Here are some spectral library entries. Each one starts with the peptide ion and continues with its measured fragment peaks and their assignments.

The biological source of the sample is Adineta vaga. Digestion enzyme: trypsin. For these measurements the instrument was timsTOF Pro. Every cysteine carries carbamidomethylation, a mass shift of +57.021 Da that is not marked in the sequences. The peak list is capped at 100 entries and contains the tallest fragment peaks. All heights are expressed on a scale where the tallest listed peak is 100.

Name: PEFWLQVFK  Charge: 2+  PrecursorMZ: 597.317
199.132 11
227.102 16 b2
231.083 8
242.150 7
291.992 6
294.184 21 y2
334.155 12
335.147 7
338.132 8
346.190 12
374.173 29 b3
374.223 7
375.203 21 internal QVF
393.251 14 y3
400.239 8
401.201 6
428.228 13 internal WLQ
445.186 14
447.239 18 internal FWL
460.284 8
461.207 8
467.194 6
484.328 9
485.187 7
488.296 8
499.175 8
500.271 6
504.281 16 y4-NH3
509.234 11
510.245 14
517.263 9
521.309 37 y4
527.296 16 internal WLQV
528.786 11
532.256 24 a4
534.079 11
542.241 6 b4-H2O
543.247 9
544.261 8
544.283 10
548.274 6
560.256 25 b4
562.252 6
562.263 11
575.302 8 internal FWLQ
575.766 7
579.313 9
583.308 7
587.793 9
587.851 7
588.282 9
588.316 7 parent-H2O^2
588.809 10 parent-NH3^2
588.821 9 parent-H2O^2 13C
599.361 9
614.247 8
629.356 8
634.392 33 y5
645.343 10 a5
645.369 6
655.313 8 b5-H2O
657.339 14
670.332 6
672.292 13
673.322 9
673.335 13 b5
674.369 28
674.583 7
675.337 7
677.347 10
682.333 9
686.332 7
704.347 19
705.345 20
706.338 15
708.412 9
709.320 8
774.423 6
774.445 7
786.396 7
788.388 7
801.385 7 b6
802.401 14
820.470 45 y6
873.470 6
875.868 7
886.420 6
899.466 6
904.513 7
916.475 7
949.479 8
966.493 13
967.502 22
967.544 100 y7
983.505 7
1018.460 6
1077.550 6
1084.573 7
1095.613 6
1096.581 75 y8
Estimated confidence: 0.99

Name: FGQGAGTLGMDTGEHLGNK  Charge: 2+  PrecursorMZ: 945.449
243.108 5 internal GQG
303.166 6
318.179 29 y3
329.186 5
333.156 12 b3
336.127 4
350.185 7
355.142 5
359.171 13
380.155 7
381.166 5
382.212 6
387.168 4
390.179 14 b4
394.210 4
402.176 5
416.192 34
422.200 4
431.265 20 y4
433.219 12 a5
444.190 23 b5-NH3
454.206 8
458.240 4
461.219 14 b5
462.229 5
463.183 4
490.243 4 a6
501.210 8 b6-NH3
503.269 6
518.242 17 b6
538.267 6
550.257 6
550.312 4
567.287 7
568.322 38 y5
579.766 7 y11^2
583.266 10
584.250 5
585.250 8
586.302 6
592.292 6
601.276 35 b7-H2O
602.266 17 b7-NH3
619.283 22 b7
621.338 7
669.330 5
686.362 5
687.350 11
696.344 9
697.349 17 y6
704.375 19 a8
714.356 42 b8-H2O
715.347 33 y14^2
728.269 7
730.821 5
732.365 31 b8
748.853 5
751.860 8
754.380 22 y7
761.856 5
770.367 5 y16-H2O^2
770.852 5 y16-NH3^2
771.380 19 b9-H2O
772.366 9 b9-NH3
779.374 23 y16^2
779.874 27 y16^2 13C
789.391 7 b9
826.386 8
834.888 17 y17-NH3^2
841.339 4
843.404 23 y17^2
855.434 58 y8
871.905 11 y18^2
872.897 7
872.922 8
899.363 4
919.420 4
920.417 5 b10
927.445 6
927.934 19
936.443 39 parent-H2O^2
936.939 100 parent-NH3^2
954.443 5
970.459 42 y9
972.479 6
1013.416 5
1035.454 13 b11
1101.501 21 y10
1136.518 5 b12
1141.512 6 y11-NH3
1158.522 81 y11
1254.591 4 y12-NH3
1271.595 18 y12
1372.643 12 y13
1373.669 9
1429.683 10 y14
1430.680 13 y14 13C
1431.702 6
1557.732 10 y16
1572.724 5 b16
Estimated confidence: 0.99

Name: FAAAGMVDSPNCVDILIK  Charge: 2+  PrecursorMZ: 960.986
219.116 8 b2
290.149 36 b3
331.145 13 internal AAGM
331.182 13
361.185 12 b4
361.232 9
361.245 10
370.210 9
373.283 41 y3
374.187 10
379.198 8
383.268 10
402.182 16
402.220 8
407.177 21
418.207 19 b5
425.251 9
463.268 11
473.253 26
474.252 29
478.213 40
486.365 25 y4
491.264 15
504.214 8
517.281 21
521.253 36 a6
538.321 9
541.336 13
546.234 8
549.249 100 b6
561.235 8
571.382 90
572.319 8
577.285 8
601.394 44 y5
603.297 9
616.285 8
620.328 23 a7
646.259 8
648.320 74 b7
673.264 13
699.314 21 internal PNCVDI
716.872 8
718.309 9
743.412 9
744.363 8
758.352 13
763.342 57 b8
771.425 11
771.921 18
772.337 11
774.399 15
782.442 11
786.343 15
788.286 10
790.939 8
808.914 8
816.413 12 y15^2
817.416 13
822.375 8
827.965 22
832.361 16 b9-H2O
833.379 11
839.466 8
850.379 14 b9
851.382 23
851.937 11 y16^2
852.431 19
860.491 15 y7
877.900 11
892.394 8
893.396 9
907.894 8
915.417 15
916.389 15
920.429 8
929.392 18
929.415 8 b10-H2O
929.909 12
937.904 9
938.403 24
939.405 40
941.506 9
951.413 19
951.938 8
951.981 15 parent-H2O^2
952.483 28 parent-NH3^2
953.545 20
954.059 13
954.505 10
963.042 19
972.552 11
1071.585 67 y9
1158.618 42 y10
1159.604 13
1160.623 17
1273.647 55 y11
1372.716 39 y12
1383.766 11
1560.775 20 y14
Estimated confidence: 0.99